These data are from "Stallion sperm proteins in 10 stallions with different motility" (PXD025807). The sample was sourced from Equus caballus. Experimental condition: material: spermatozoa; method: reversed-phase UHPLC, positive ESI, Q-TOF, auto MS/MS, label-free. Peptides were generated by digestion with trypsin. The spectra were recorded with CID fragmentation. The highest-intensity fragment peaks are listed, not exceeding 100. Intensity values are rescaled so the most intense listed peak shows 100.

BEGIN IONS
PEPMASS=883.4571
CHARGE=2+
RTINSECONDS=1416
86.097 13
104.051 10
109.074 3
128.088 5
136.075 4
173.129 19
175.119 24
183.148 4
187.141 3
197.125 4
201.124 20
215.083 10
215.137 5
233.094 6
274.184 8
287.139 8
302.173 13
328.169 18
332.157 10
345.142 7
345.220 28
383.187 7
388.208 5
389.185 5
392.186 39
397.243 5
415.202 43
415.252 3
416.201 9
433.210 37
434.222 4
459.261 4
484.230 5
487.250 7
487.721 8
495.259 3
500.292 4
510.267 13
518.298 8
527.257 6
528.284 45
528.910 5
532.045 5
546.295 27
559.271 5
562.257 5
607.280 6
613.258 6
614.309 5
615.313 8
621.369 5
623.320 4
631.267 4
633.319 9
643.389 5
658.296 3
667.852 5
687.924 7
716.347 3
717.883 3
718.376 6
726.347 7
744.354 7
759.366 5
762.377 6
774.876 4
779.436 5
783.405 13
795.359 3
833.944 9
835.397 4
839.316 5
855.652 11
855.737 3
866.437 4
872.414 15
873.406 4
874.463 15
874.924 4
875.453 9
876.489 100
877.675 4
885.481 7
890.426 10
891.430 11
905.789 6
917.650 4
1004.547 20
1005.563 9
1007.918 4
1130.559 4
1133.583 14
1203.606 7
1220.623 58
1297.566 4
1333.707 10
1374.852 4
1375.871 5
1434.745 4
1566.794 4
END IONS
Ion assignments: 86.097 = immonium L/I, 104.051 = immonium M, 136.075 = immonium Y, 173.129 = a2, 175.119 = y1, 201.124 = b2, 215.083 = int. MT-H2O, 215.137 = int. TI, 233.094 = int. MT, 274.184 = y2, 302.173 = int. TIS, 345.142 = int. SEQ, 345.220 = y3, 415.202 = b4-H2O, 433.210 = b4, 459.261 = int. LMTI, 518.298 = a5, 528.284 = b5-H2O, 546.295 = b5, 615.313 = b6-H2O, 621.369 = y5, 633.319 = b6, 717.883 = y13 2+, 744.354 = b7-H2O, 762.377 = b7, 774.876 = y14-NH3 2+, 779.436 = y7, 783.405 = y14 2+, 872.414 = b8-H2O, 873.406 = b8-NH3, 874.463 = precursor-H2O 2+, 876.489 = y8, 890.426 = b8, 891.430 = b8 13C, 1004.547 = y9, 1133.583 = y10, 1203.606 = y11-NH3, 1220.623 = y11, 1333.707 = y12, 1434.745 = y13
Sequence: SLMTISEQPSAYLAVR (0.99)
Mods: none | Calculated mass: 1764.9080 Da | Error: -4.7 ppm | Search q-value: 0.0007 | Source protein: Cylicin N-terminal domain-containing protein (LOC100062681, A0A3Q2IFN4) | Protein's organism: Equus caballus | Order not fixed by the main ion series: S1-L2, S10-A11, Y12-L13